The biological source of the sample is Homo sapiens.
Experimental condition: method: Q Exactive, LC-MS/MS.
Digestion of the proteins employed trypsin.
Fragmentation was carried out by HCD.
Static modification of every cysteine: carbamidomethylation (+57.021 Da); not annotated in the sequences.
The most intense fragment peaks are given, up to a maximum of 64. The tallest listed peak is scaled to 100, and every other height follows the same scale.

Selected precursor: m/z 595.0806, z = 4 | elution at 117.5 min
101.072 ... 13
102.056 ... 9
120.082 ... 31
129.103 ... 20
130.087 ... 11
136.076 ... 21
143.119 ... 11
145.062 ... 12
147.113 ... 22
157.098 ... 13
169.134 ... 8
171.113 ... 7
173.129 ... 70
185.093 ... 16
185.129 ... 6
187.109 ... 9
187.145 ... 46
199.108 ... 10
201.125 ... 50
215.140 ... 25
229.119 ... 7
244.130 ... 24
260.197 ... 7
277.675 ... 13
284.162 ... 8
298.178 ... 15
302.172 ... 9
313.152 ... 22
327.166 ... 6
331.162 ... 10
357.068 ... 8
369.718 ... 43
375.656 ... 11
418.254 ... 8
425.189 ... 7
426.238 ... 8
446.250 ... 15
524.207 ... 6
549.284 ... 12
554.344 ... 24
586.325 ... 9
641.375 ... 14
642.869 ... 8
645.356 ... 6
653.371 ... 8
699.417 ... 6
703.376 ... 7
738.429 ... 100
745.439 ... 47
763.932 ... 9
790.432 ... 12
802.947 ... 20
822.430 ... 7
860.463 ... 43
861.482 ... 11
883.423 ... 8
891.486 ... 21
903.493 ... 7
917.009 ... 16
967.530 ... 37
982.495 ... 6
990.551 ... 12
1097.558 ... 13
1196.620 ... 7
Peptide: SGVSITIDDPVRTAQVPSPPRGK
Confidence: confident, 99%
PTMs: none
Precursor error: +7.2 ppm
Matched intensity: 69%
Bond coverage: 12 of 22
Protein: Apoptotic chromatin condensation inducer in the nucleus (ACIN1, Q9UKV3)
Protein positions: 987-1009
Organism: Homo sapiens
Order not fixed by the main ion series: S1-G2, P10-V16, P19-G22
Peak annotations:
- y7, 738.429
- int. SI-CO, 173.129
- int. SI, 201.125
- y14^2, 745.439
- int. IT-CO, 187.145
- y7^2, 369.718
- y16^2, 860.463
- y18^2, 967.530
- int. IT, 215.140
- b3, 244.130
- y5, 554.344
- y1, 147.113
- b4-H2O, 313.152
- y1-H2O, 129.103
- y15^2, 802.947
- int. PS, 185.093
- y17^2, 917.009
- y6, 641.375
- int. GV, 157.098
- immonium Q, 101.072
- y5^2, 277.675
- b2, 145.062
- y1-NH3, 130.087
- b4, 331.162
- y2-NH3, 187.109
- int. SIT, 302.172
- b5-H2O, 426.238
- int. VPS, 284.162
- int. ID, 229.119
- y18^3, 645.356